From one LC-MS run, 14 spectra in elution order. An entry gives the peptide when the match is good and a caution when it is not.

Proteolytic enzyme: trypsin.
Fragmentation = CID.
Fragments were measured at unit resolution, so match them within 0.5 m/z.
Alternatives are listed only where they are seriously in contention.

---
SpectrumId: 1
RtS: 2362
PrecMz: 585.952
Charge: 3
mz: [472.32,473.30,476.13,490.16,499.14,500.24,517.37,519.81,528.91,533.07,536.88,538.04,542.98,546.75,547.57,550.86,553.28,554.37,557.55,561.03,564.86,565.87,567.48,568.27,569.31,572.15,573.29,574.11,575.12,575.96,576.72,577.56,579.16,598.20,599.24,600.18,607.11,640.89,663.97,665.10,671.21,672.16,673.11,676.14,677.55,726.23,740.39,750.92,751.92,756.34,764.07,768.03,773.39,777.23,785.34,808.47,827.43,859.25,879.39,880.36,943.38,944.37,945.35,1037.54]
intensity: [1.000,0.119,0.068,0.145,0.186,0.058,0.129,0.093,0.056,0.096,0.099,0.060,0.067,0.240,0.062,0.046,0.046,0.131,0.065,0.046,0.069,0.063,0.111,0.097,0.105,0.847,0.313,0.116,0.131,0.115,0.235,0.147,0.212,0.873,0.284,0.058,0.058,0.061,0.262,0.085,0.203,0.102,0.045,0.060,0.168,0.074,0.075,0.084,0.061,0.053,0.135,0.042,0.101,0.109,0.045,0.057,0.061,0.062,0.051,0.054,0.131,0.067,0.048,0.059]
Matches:
1) LYHHN(deam)NAQLGMAVMR	toss-up, 60%
2) LYHHNN(deam)AQLGMAVMR	long shot, 10%
3) LYHHNNAQ(deam)LGMAVMR	long shot, 10%
The fragments leave the site open.
Assignments (first sequence): y4 (476.13); b8++ (490.16); b9++ (546.75); b11++ (640.89); y13++ (740.39); y7 (777.23)

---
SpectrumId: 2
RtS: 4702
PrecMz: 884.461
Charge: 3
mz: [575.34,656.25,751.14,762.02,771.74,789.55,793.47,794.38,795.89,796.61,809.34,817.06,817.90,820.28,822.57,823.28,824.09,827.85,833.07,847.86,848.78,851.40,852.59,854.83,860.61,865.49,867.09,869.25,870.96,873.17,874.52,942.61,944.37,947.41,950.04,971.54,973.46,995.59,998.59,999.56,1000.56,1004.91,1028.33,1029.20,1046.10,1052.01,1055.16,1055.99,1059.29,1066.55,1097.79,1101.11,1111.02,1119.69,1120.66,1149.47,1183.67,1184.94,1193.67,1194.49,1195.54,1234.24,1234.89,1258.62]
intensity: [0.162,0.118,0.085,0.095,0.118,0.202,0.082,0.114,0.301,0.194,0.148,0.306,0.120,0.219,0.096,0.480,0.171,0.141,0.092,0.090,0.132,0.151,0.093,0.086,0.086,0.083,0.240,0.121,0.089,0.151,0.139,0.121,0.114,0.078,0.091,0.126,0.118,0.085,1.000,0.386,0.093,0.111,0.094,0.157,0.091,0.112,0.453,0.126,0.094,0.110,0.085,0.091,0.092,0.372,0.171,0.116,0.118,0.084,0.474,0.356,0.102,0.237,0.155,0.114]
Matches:
1) AITQELPSLLGSIGLGKNPGAPN(deam)C(cam)DK	toss-up, 50%
2) AITQELPSLLGSIGLGKN(deam)PGAPNC(cam)DK	long shot, 35%
The fragments leave the site open.
Assignments (first sequence): y16++ (793.47); y24+++ (823.28); y19++ (950.04); y9 (973.46); y20++ (998.59); y21++ (1055.16); b10 (1066.55); y22++ (1119.69); y23++ (1183.67); b12-NH3 (1193.67); b12-NH3 isotope (1194.49); y24++ (1234.24)

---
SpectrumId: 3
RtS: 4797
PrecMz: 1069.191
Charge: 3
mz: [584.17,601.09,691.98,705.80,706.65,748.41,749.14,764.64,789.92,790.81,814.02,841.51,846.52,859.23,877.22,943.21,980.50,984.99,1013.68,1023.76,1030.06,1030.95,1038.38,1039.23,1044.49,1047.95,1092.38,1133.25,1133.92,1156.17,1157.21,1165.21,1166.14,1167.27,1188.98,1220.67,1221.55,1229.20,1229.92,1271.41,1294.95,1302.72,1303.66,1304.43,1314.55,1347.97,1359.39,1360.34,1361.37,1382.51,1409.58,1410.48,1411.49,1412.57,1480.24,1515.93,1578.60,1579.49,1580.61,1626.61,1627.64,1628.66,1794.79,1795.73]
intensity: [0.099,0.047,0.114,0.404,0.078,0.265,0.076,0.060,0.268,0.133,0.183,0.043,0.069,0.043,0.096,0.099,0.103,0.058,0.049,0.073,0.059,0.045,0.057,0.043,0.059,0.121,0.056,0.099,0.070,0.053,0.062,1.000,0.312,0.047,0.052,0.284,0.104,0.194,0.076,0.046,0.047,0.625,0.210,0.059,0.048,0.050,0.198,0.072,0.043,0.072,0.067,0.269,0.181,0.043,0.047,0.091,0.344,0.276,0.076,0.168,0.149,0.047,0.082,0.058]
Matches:
1) HLDTEVN(deam)EVYISLLPAPPDPEEEEEIAR	long shot, 25%
2) HLDTEVNEVYISLLPAPPDPEEEEEIAR as its M+1 isotope	long shot, 10%
Assignments (first sequence): b10++ (601.09); y12++ (705.80); y14++ (789.92); y15++ (846.52); b9 (1038.38); b9 isotope (1039.23); b20-H2O++ (1092.38); y20++ (1133.92); b23++ (1294.95); b11 (1314.55); b24++ (1359.39); y12 (1410.48); y12 isotope (1411.49); b27++ (1515.93); y14 (1578.60); y14 isotope (1579.49)

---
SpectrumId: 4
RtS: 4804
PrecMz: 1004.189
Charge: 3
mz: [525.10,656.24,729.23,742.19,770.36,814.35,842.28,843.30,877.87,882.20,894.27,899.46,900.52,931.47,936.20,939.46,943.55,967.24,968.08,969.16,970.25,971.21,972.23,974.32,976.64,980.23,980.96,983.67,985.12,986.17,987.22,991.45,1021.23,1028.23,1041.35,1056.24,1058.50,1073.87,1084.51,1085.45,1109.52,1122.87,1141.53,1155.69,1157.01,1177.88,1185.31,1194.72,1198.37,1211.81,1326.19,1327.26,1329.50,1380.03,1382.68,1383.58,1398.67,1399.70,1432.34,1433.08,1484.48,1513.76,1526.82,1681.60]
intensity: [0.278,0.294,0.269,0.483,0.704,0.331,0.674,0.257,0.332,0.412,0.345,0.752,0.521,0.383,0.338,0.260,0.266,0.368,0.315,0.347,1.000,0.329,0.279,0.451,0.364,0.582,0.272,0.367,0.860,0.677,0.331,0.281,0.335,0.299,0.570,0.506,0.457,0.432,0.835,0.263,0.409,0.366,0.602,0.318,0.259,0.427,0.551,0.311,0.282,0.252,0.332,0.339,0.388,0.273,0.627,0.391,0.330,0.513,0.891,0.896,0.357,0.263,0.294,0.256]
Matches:
1) SFQGPVLIGSAQGGVNIEDVAAENPEAIVK as its M+1 isotope	very likely, 90%
Chemical formula: C132H213N35O45
Assignments: y6 (656.24); b7 (729.23); y7 (770.36); b8 (842.28); b8 isotope (843.30); b18++ (877.87); y8 or b9 (899.46); y9 (970.25); y9 isotope (971.21); y19++ (976.64); b20++ (985.12); y10 (1041.35); y21++ or b22++ (1056.24); y22++ (1084.51); y23++ (1141.53); b24++ (1177.88); b12 (1185.31); b27++ (1326.19); b28++ (1382.68); b15 (1398.67); b29++ (1432.34)

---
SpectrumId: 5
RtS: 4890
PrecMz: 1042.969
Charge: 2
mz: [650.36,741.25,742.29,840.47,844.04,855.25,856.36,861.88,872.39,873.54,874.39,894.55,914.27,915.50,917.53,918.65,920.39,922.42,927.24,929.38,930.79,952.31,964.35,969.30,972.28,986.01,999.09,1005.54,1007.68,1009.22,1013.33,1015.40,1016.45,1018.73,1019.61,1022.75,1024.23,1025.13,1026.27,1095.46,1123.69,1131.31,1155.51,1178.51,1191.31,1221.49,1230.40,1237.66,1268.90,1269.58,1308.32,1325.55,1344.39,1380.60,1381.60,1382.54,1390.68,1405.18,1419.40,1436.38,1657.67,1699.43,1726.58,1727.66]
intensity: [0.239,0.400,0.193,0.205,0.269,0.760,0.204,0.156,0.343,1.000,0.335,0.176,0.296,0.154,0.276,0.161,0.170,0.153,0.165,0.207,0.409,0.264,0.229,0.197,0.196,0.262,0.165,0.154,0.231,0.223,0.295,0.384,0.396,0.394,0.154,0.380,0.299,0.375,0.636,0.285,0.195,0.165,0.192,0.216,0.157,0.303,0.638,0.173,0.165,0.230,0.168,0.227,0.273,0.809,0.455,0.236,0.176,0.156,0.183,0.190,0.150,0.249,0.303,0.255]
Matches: no reliable match

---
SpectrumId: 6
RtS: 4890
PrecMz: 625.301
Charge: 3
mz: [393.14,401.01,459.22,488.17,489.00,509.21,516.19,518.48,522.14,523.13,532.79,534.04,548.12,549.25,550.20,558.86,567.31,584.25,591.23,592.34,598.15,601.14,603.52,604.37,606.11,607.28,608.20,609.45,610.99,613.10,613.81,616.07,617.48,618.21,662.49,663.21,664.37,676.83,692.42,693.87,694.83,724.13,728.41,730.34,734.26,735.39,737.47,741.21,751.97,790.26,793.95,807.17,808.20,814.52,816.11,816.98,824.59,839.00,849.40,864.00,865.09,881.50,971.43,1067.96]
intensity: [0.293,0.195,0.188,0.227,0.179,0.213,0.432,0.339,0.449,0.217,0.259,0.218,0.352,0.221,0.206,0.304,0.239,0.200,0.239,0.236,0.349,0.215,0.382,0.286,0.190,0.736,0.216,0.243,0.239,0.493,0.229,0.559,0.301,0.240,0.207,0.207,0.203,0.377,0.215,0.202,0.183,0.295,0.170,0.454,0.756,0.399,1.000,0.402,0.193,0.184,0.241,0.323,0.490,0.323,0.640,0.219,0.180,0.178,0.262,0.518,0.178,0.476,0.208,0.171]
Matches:
1) ACLISMGYDLGEVEFAR	likely, 70%
Assignments: y3 (393.14); b4 (401.01); b5 (488.17); y9++ (518.48); y4 (522.14); b6-H2O (601.14); b13++ (676.83); y12++ (693.87); y13++ (737.47); b14++ (741.21); y7-NH3 (790.26); y14++ (793.95); y7 (807.17)

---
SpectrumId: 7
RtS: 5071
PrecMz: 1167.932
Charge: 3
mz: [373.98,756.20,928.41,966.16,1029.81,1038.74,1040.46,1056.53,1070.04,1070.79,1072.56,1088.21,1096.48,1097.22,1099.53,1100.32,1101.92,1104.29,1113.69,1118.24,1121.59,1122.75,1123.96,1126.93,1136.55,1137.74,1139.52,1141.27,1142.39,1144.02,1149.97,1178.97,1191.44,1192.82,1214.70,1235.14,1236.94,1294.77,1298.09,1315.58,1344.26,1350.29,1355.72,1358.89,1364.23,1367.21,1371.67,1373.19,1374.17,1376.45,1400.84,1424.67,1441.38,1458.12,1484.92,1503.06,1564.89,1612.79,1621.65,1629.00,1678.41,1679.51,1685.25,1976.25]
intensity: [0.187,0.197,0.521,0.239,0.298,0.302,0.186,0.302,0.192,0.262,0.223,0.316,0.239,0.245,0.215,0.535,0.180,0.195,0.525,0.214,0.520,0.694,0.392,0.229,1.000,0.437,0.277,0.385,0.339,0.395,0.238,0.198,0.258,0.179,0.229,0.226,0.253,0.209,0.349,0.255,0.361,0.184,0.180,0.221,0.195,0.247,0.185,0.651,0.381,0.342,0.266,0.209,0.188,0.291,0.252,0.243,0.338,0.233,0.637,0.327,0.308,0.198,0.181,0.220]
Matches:
1) C(cam)SALLSVKEPATIMEEAVSIDVTQGDPATLQVK as its M+1 isotope	toss-up, 40%
Assignments: y9 (928.41); y10 (1056.53); y21++ (1122.75); b11-NH3 or y11-H2O (1139.52); b25++ (1315.58); b26-H2O++ (1364.23); y13 (1371.67); b26++ (1373.19); y14 (1484.92); b15-H2O (1612.79)

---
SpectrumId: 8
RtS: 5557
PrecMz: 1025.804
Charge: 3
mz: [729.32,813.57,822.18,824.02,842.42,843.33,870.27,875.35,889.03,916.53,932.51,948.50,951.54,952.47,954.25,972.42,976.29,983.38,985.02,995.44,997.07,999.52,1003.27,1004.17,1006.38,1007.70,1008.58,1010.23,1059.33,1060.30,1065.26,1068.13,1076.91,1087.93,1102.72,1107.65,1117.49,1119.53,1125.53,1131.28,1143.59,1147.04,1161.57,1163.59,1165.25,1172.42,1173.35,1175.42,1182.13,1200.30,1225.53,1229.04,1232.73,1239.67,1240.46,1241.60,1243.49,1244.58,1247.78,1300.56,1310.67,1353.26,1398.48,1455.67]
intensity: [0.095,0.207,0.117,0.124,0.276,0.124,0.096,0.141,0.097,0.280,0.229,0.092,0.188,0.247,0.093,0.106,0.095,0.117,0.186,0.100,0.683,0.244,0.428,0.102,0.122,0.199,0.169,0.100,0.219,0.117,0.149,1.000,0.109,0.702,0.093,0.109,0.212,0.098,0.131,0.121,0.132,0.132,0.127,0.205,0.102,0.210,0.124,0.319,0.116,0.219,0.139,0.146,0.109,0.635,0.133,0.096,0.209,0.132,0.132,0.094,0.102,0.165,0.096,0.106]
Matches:
1) MKEEEVEALLAGQEDSN(deam)GC(cam)INYEAFVK as its M+1 isotope	very likely, 85%
Chemical formula: C131H204N32O49S2
Assignments: y14++ (824.02); y7 (870.27); b7 (875.35); y16++ (916.53); y8 (983.38); b9 (1059.33); b9 isotope (1060.30); y9 (1143.59); y21++ (1165.25); b10 (1172.42); b10 isotope (1173.35); y10 (1200.30); b11-H2O (1225.53); b11 (1243.49); b11 isotope (1244.58); b12 (1300.56)

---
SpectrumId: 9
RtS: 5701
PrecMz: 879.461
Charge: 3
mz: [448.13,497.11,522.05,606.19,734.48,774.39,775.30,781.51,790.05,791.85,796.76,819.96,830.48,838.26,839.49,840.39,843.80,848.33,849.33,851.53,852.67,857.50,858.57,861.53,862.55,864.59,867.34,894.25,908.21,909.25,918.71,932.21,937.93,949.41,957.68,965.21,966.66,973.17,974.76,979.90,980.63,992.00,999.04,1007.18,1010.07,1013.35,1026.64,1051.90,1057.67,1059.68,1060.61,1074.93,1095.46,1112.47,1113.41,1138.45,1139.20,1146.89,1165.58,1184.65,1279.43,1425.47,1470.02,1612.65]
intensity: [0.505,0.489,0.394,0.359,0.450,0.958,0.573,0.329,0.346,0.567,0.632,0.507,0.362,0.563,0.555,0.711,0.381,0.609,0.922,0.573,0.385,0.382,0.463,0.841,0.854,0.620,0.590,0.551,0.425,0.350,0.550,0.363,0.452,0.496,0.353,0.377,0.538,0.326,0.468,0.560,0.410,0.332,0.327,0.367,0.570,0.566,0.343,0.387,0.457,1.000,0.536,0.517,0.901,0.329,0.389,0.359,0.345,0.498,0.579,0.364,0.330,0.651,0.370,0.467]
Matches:
1) TLFPGQGNNSYVFPGVALGVVACGLR	toss-up, 55%
Assignments: y4 (448.13); y8 (774.39); y8 isotope (775.30); b16++ (840.39); b18++ (932.21); b20++ (1010.07); y11 (1057.67); b21++ (1059.68); b22++ (1095.46); y23++ (1138.45); b23++ (1146.89)

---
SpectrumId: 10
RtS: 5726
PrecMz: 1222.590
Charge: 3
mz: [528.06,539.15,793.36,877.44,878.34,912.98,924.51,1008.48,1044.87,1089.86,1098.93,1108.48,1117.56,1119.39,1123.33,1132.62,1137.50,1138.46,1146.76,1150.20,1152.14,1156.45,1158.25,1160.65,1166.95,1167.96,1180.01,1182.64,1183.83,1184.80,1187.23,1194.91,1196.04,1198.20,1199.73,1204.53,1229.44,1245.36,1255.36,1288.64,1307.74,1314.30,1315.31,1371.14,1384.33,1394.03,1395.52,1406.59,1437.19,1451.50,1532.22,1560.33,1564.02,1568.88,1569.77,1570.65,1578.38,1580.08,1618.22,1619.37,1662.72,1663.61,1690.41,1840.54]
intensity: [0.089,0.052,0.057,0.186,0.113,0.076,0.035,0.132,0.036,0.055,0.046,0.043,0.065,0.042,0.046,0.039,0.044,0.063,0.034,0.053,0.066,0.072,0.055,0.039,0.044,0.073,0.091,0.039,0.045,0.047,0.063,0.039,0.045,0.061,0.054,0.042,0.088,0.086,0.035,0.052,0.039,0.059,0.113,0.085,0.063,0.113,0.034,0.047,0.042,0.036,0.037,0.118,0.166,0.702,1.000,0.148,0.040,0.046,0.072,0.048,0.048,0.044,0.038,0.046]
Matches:
1) AEEVVPPAMYQ(deam)FSQYVC(cam)Q(deam)QTGLEMPQLPTPPK	long shot, 20%
2) AEEVVPPAMYQ(deam)FSQYVC(cam)QQTGLEMPQLPTPPK as its M+1 isotope	long shot, 20%
3) AEEVVPPAMYQ(deam)FSQYVC(cam)QQ(deam)TGLEMPQLPTPPK	long shot, 15%
4) AEEVVPPAMYQFSQYVC(cam)Q(deam)QTGLEMPQLPTPPK as its M+1 isotope	long shot, 15%
Assignments (first sequence): b5 (528.06); y5 (539.15); b8 (793.36); y8 (877.44); y8 isotope (878.34); b9 (924.51); y9 (1008.48); y19++ (1108.48); y10 (1137.50); y20++ (1152.14); b20++ (1180.01); y12 (1307.74); y24++ (1437.19); b27++ (1564.02); y27++ (1569.77)

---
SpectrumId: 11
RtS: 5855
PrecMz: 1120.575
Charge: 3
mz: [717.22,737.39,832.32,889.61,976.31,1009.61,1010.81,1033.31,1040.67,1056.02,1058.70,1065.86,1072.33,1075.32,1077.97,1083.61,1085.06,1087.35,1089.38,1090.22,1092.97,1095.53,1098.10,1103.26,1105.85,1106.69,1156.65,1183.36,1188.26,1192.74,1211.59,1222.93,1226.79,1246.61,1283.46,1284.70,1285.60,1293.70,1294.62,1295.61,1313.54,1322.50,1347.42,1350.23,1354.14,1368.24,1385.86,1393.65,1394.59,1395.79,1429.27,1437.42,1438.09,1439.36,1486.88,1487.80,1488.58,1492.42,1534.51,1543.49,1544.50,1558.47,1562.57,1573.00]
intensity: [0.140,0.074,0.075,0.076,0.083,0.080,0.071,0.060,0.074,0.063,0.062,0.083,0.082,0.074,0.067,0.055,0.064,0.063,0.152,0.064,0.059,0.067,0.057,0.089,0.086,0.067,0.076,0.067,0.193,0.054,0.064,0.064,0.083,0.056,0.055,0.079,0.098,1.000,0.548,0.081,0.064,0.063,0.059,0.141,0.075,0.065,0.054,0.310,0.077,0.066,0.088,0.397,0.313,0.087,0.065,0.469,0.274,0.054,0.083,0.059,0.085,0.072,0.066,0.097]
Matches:
1) LTGLTSSIPDMILGHLFSQEELSGN(deam)SELIQK as its M+1 isotope	very likely, 90%
Chemical formula: C147H240N36O51S
Assignments: y6 (717.22); y7 (832.32); y9 (976.31); y19++ (1065.86); y10-NH3 (1072.33); y10 (1089.38); y10 isotope (1090.22); b12-H2O (1211.59); y23++ (1293.70); y12 (1347.42); y24++ (1350.23); y25++ (1393.65); y26++ (1437.42); y27++ (1487.80); y28++ or y14-H2O (1544.50); y14 (1562.57); y29++ (1573.00)

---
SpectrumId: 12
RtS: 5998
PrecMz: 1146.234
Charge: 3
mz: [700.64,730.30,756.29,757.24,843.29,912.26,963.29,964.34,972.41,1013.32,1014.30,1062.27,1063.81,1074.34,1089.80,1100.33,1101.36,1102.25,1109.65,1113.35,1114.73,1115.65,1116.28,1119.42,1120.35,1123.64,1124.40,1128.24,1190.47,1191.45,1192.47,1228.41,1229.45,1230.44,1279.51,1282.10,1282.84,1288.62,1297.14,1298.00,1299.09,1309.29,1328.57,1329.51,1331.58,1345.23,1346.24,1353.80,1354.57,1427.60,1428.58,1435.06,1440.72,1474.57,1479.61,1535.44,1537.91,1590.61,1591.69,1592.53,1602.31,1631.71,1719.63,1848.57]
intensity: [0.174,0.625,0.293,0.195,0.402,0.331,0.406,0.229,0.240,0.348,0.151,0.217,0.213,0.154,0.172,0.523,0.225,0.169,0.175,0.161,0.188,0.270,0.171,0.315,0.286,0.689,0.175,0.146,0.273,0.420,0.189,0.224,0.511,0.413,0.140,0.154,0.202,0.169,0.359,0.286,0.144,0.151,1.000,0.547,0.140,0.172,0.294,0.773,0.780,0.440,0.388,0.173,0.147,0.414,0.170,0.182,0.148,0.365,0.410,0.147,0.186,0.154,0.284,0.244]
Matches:
1) SAIRDNNPVVMLENELMYGVAFELPAEAQSK as its M+1 isotope	likely, 70%
2) SAIRDN(deam)NPVVMLENELMYGVAFELPAEAQSK	long shot, 5%
3) SAIRDNN(deam)PVVMLENELMYGVAFELPAEAQSK	long shot, 5%
Assignments (first sequence): y7 (730.30); y8 (843.29); y9 (972.41); y19++ (1063.81); b19++ (1074.34); y10 (1119.42); b20++ (1123.64); y11 (1190.47); b23++ (1297.14); b24++ (1353.80); b28++ (1537.91)

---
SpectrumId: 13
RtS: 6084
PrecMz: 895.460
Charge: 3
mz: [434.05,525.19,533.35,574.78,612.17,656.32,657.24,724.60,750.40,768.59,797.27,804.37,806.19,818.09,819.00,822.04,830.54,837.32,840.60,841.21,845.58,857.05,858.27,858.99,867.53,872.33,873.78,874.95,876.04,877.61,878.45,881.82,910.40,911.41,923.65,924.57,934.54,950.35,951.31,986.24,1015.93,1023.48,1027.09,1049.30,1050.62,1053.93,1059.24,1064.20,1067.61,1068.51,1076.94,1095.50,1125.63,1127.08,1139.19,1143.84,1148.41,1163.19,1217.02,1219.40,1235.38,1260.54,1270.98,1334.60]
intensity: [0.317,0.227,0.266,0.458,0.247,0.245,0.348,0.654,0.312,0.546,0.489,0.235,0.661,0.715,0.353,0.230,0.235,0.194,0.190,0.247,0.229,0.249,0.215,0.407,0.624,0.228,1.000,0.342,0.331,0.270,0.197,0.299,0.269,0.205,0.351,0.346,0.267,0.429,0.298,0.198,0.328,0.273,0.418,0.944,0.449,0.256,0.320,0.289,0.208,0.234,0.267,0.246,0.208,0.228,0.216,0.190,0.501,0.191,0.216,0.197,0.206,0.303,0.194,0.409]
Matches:
1) YSPDC(cam)TIIVVSNPVDILTYVTWK as its M+1 isotope	very likely, 90%
Chemical formula: C124H191N27O37S
Assignments: y3 (434.05); y4 (533.35); y12++ (724.60); y13++ (768.59); y6 (797.27); y14++ (818.09); b15-H2O++ (822.04); b7 (837.32); y15++ (867.53); y7 (910.40); y16++ (923.65); b8 (950.35); b8 isotope (951.31); y8 (1023.48); b9 (1049.30); b20++ (1125.63); b10 (1148.41); y21++ (1217.02); b11 (1235.38); y22++ (1260.54); y11 (1334.60)

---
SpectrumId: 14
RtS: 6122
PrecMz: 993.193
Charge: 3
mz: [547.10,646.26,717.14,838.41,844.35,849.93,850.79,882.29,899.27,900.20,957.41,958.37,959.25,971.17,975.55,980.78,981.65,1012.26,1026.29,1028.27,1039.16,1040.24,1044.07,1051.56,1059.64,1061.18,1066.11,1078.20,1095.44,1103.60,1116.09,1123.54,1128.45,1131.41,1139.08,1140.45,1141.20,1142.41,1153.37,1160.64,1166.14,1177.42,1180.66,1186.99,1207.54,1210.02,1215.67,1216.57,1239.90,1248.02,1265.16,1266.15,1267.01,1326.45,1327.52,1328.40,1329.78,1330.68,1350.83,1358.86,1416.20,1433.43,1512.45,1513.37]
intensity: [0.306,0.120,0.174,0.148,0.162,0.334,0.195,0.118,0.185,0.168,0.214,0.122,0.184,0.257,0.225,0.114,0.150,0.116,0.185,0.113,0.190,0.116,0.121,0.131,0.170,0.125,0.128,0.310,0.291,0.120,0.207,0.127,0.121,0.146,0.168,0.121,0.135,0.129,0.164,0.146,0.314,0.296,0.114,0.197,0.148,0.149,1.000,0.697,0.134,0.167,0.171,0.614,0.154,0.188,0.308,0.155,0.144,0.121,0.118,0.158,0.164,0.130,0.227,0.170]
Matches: unassigned